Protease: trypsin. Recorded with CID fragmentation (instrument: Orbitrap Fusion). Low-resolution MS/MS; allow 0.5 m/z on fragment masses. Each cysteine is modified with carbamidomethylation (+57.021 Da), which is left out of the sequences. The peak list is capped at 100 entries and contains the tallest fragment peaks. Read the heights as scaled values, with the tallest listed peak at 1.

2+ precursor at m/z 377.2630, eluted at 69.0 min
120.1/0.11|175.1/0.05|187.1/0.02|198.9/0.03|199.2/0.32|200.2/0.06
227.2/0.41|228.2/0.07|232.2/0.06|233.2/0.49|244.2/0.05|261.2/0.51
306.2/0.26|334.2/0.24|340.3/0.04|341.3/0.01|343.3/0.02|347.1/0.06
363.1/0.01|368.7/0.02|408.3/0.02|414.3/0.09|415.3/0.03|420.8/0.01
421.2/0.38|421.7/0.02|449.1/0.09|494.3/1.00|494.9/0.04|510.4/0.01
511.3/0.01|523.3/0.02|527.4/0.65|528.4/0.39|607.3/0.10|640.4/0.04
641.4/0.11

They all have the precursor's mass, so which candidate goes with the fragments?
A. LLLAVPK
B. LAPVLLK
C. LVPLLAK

Option: A; peptide: LLLAVPK.

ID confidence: 99%
Marked peaks: y2 (244.2) | y3 (343.3) | y4 (414.3) | y5 (527.4) | y6 (640.4) | b2 (227.2) | b3 (340.3) | b6 (607.3) | a2 (199.2) | y4 M+1 (415.3)